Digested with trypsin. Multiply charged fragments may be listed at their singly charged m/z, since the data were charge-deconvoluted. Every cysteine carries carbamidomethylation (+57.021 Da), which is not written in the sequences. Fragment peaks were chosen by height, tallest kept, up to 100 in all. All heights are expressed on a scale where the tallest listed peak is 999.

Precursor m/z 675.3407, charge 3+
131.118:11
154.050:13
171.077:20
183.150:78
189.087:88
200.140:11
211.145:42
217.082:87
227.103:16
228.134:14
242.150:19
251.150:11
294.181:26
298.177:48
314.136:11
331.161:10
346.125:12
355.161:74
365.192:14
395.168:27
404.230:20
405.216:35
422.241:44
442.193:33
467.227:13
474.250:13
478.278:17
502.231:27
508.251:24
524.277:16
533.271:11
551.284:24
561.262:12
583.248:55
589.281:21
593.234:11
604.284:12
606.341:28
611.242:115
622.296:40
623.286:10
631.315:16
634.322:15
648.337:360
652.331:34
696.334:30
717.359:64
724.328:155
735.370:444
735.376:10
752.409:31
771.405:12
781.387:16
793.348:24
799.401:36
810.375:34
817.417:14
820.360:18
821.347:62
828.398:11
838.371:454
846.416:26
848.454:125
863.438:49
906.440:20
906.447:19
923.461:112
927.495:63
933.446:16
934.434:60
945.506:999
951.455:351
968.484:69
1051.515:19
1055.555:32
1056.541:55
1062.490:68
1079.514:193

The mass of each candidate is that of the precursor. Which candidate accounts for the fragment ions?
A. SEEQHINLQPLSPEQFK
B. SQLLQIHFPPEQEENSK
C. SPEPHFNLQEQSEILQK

Select A (SEEQHINLQPLSPEQFK).

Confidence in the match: 0.99
Annotated peaks: 183.150 is PL-28 internal | 189.087 is a(2) | 200.140 is IN-28 internal | 211.145 is PL internal | 217.082 is b(2) | 227.103 is PE internal | 228.134 is IN internal | 242.150 is LQ internal | 251.150 is HI internal | 294.181 is y(2) | 298.177 is PLS internal | 314.136 is SPE internal | 346.125 is b(3) | 355.161 is PEQ internal | 365.192 is HIN internal | 395.168 is EQH internal | 404.230 is y(3)-18 | 405.216 is y(3)-17 | 422.241 is y(3) | 442.193 is SPEQ internal | 467.227 is b(8)-18^2+ | 478.278 is HINL internal | 502.231 is PEQF internal | 508.251 is EQHI internal | 533.271 is y(4)-18 | 551.284 is y(4) | 583.248 is a(5) | 593.234 is b(5)-18 | 611.242 is b(5) | 631.315 is y(5)-17 | 648.337 is y(5) | 652.331 is PLSPEQ internal | 696.334 is a(6) | 717.359 is y(6)-18 | 724.328 is b(6) | 735.370 is y(6) | 810.375 is a(7) | 820.360 is b(7)-18 | 821.347 is b(7)-17 | 838.371 is b(7) | 848.454 is y(7) | 923.461 is a(8) | 927.495 is y(8)-18 | 933.446 is b(8)-18 | 934.434 is b(8)-17 | 945.506 is y(8) | 951.455 is b(8) | 1051.515 is a(9) | 1055.555 is y(9)-18 | 1056.541 is y(9)-17 | 1062.490 is b(9)-17 | 1079.514 is b(9)